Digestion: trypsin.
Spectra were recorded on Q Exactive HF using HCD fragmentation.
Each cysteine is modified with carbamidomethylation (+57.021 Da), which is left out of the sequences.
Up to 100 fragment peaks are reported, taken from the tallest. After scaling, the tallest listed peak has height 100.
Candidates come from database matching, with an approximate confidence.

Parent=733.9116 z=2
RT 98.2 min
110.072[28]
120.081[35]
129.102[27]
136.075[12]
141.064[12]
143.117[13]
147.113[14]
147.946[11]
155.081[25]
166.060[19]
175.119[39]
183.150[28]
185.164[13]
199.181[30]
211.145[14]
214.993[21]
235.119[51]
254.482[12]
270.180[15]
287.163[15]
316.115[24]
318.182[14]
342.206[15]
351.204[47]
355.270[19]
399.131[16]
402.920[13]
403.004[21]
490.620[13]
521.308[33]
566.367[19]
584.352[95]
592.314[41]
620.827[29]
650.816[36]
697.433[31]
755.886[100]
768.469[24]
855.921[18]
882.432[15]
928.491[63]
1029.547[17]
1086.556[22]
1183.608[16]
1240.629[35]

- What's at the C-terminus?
  R, arginine.

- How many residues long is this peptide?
  Length: 14 residues.

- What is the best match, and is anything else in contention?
  #1 LLGPGTCALPLAQR (very high)

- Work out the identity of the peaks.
  - 175.12: y1
- 584.35: y5
- 697.43: y6
- 768.47: y7
- 928.49: y8
- 1029.55: y9
- 1086.56: y10
- 1183.61: y11
- 592.31: y11++
- 1240.63: y12
- 620.83: y12++
- 521.31: b6-H2O
- 199.18: a2